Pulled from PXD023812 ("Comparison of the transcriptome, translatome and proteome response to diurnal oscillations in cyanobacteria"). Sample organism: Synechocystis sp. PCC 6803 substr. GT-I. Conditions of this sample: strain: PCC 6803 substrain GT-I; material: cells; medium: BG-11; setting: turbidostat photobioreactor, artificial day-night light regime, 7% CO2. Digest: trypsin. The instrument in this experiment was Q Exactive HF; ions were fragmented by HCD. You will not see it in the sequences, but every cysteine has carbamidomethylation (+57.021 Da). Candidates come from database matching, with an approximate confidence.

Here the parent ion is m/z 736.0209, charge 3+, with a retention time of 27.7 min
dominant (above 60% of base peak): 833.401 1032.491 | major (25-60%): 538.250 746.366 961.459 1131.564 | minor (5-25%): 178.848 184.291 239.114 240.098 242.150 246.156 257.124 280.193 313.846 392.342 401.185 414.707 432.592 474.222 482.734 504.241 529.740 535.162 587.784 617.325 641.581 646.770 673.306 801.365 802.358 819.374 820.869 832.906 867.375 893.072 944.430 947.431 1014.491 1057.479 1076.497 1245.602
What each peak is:
* 246.156 = y2
* 504.241 = y4
* 617.325 = y5
* 746.366 = y6
* 833.401 = y7
* 961.459 = y8
* 1032.491 = y9
* 1131.564 = y10
* 819.374 = b6
* 947.431 = b7
* 474.222 = b7++
* 538.250 = b8++
* 587.784 = b9++
* 1245.602 = b10
* 944.430 = y8-NH3
* 1014.491 = y9-H2O
* 673.306 = b5-H2O
* 801.365 = b6-H2O
* 401.185 = b6-H2O++
* 1057.479 = b8-H2O
* 529.740 = b8-NH3++
* 257.124 = QQ internal
Candidate sequences:
- ENYRQQQQVAQSEIEEAR	0.99
PTMs: none | Mass error: -0.1 ppm | Observed mass: 2205.041 Da | Residues the ladder does not order: E1-Q6, A17-R18